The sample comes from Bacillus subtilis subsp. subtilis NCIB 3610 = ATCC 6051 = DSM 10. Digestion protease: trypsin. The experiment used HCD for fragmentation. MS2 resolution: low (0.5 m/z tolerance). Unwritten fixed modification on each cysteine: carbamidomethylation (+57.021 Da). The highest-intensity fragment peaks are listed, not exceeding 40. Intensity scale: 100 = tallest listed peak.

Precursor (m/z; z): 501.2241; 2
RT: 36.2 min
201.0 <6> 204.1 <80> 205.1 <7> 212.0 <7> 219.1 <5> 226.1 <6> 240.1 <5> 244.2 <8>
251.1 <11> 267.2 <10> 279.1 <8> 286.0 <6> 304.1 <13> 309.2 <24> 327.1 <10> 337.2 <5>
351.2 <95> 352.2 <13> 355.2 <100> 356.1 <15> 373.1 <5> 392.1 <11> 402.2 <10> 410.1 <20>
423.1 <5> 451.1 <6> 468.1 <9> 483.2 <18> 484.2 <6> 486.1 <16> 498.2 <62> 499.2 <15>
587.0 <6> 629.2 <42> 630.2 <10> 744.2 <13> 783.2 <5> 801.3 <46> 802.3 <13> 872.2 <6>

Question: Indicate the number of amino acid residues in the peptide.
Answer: It has 9 residues.

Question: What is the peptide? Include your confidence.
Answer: EAGDMFFGK
How sure: 99%
Alternatives: none

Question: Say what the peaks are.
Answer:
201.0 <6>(b(2)+) 204.1 <80>(y(2)+) 205.1 <7>(none) 212.0 <7>(none) 219.1 <5>(none) 226.1 <6>(none) 240.1 <5>(b(3)-H2O+) 244.2 <8>(none)
251.1 <11>(none) 267.2 <10>(none) 279.1 <8>(none) 286.0 <6>(none) 304.1 <13>(none) 309.2 <24>(none) 327.1 <10>(none) 337.2 <5>(none)
351.2 <95>(y(3)+) 352.2 <13>(y(3)+ M+1) 355.2 <100>(b(4)-H2O+) 356.1 <15>(b(4)-H2O+ M+1) 373.1 <5>(b(4)+) 392.1 <11>(y(7)-H2O++) 402.2 <10>(none) 410.1 <20>(none)
423.1 <5>(none) 451.1 <6>(none) 468.1 <9>(none) 483.2 <18>(none) 484.2 <6>(none) 486.1 <16>(b(5)-H2O+) 498.2 <62>(y(4)+) 499.2 <15>(y(4)+ M+1)
587.0 <6>(none) 629.2 <42>(y(5)+) 630.2 <10>(y(5)+ M+1) 744.2 <13>(y(6)+) 783.2 <5>(y(7)-H2O+) 801.3 <46>(y(7)+) 802.3 <13>(y(7)+ M+1) 872.2 <6>(y(8)+)

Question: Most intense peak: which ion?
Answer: Identity of m/z 355.2: b(4)-H2O+ - the first 4 residues (EAGD), charge 1+ after loss of water.